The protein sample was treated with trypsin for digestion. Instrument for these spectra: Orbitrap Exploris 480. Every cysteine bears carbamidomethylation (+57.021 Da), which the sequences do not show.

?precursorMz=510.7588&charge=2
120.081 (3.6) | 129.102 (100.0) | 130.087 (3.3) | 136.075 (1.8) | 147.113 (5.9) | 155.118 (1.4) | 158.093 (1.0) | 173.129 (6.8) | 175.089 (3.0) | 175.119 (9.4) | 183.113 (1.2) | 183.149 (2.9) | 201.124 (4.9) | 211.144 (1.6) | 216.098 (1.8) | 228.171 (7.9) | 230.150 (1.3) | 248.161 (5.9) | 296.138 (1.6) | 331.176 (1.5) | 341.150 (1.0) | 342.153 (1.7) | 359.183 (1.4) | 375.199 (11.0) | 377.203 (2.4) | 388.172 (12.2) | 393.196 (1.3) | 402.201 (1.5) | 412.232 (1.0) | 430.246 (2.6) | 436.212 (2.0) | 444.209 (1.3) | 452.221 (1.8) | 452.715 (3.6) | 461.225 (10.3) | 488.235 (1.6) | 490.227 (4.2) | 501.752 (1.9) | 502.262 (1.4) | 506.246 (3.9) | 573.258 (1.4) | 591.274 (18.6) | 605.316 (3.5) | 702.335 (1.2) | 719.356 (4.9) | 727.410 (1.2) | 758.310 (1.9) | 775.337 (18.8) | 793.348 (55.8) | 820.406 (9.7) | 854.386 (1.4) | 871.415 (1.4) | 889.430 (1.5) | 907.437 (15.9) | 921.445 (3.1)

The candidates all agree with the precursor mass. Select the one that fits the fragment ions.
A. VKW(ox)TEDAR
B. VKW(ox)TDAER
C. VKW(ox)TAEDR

Candidate B, VKW(ox)TDAER. b and y ions matched to peaks: 9 for A, 11 for B and 9 for C.

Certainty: fairly confident
Fragment annotation: y1-NH3 158.09; y1 175.12; b2-NH3 211.14; b2 228.17; y5++ 296.14; int. KW(ox) 331.18; b6++ 359.18; y3 375.20; y6-H2O++ 388.17; b3-H2O 412.23; b3 430.25; y7-H2O++ 452.22; y7-NH3++ 452.72; y7++ 461.23; y4 490.23; p-H2O++ 501.75; y5-H2O 573.26; y5 591.27; y6-H2O 775.34; y6 793.35; y7 921.45